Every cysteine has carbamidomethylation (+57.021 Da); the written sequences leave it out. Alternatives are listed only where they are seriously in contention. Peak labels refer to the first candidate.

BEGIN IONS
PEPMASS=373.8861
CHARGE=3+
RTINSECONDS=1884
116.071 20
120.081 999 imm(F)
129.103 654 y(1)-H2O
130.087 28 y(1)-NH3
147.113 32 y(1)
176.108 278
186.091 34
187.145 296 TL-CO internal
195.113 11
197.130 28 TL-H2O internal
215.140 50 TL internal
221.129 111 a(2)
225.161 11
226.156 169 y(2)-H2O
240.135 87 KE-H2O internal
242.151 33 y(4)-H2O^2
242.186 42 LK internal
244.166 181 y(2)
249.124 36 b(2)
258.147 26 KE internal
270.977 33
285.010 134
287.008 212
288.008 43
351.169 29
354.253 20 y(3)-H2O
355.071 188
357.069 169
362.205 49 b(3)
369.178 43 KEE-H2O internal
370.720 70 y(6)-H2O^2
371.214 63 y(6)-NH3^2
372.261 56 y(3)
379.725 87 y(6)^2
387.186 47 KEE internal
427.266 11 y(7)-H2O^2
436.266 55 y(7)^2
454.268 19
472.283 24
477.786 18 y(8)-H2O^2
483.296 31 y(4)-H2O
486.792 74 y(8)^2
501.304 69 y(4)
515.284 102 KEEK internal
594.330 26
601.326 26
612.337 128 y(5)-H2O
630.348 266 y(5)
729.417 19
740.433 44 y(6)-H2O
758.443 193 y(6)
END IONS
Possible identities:
1) FTLKEEKPK: 99%
Protein: ADP-ribosylation factor-like protein 6-interacting protein 1 (ARL6IP1, Q15041)

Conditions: The sample comes from Homo sapiens. Fragmentation method: HCD.